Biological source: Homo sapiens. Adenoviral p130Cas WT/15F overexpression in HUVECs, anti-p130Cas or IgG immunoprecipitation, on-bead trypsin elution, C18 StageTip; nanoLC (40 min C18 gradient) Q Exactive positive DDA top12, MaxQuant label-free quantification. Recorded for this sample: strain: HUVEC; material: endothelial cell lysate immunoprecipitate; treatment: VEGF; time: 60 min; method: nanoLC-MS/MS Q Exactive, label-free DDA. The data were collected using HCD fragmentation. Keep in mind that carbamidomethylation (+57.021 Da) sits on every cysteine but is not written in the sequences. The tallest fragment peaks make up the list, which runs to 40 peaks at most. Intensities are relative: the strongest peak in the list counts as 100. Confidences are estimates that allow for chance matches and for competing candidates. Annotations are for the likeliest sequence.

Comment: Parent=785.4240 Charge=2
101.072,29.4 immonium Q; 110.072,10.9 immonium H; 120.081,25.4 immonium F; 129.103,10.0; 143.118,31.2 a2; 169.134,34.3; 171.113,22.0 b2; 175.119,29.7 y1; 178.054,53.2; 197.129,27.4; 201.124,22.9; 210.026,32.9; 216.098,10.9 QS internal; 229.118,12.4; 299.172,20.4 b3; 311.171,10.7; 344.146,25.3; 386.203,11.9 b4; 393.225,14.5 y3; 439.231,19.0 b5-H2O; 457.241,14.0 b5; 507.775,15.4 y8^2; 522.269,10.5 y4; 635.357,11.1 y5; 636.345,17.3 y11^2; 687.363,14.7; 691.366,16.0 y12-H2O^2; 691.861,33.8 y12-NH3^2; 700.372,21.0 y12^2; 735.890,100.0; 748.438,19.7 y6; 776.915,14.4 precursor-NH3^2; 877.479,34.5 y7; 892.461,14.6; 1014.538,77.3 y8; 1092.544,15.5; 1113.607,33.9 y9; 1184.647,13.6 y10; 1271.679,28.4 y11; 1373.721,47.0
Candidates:
1. AVQSAVHELLEFAR | very high
Calculated monoisotopic mass: 1568.8311 Da
Precursor error: +1.5 ppm
Explained intensity: 58%
Protein's organism: Homo sapiens
Observed mass: 1568.833 Da
Residues whose order the peaks leave open: A1-V2, F12-A13